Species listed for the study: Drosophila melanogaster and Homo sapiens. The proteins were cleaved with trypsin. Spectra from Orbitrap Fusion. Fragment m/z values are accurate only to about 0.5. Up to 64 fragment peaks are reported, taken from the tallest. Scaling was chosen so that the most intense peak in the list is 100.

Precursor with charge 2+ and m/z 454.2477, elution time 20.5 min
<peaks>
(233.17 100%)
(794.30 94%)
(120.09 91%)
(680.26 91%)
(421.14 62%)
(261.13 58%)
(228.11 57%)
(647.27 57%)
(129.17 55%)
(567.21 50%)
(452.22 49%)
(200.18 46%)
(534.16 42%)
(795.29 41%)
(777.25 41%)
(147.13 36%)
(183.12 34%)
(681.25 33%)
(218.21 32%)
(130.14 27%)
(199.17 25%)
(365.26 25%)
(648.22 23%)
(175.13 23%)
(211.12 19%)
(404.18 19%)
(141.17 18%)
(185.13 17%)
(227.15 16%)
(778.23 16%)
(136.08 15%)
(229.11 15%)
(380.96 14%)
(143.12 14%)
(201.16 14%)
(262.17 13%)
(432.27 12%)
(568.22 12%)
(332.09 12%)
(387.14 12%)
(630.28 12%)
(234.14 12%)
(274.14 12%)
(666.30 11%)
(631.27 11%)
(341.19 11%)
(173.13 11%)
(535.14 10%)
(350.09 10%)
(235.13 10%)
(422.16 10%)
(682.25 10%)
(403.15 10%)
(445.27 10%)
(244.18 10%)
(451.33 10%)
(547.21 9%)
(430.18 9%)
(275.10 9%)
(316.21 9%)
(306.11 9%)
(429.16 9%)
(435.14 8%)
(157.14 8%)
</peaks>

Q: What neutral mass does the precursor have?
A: Using (m/z − 1.00728) × 2, the mass is 906.481 Da.

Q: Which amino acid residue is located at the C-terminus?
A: It is lysine (K).

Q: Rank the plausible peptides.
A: INLDSFAK (confident)

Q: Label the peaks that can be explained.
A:
120.09	imm(F)
129.17	y1-H2O
147.13	y1
200.18	a2 or y2-H2O
211.12	b2-NH3
218.21	y2
228.11	b2
341.19	b3
365.26	y3
445.27	p-H2O(2+)
452.22	y4
567.21	y5
568.22	y5 isotope
680.26	y6
681.25	y6 isotope
794.30	y7
795.29	y7 isotope

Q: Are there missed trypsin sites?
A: There are none.

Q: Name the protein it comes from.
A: DNA-directed RNA polymerase I subunit RPA1 (RpI1, P91875, Drosophila melanogaster), residues 680 to 687.

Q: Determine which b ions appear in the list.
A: b2 and b3.

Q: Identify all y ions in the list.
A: y1, y2, y3, y4, y5, y6 and y7.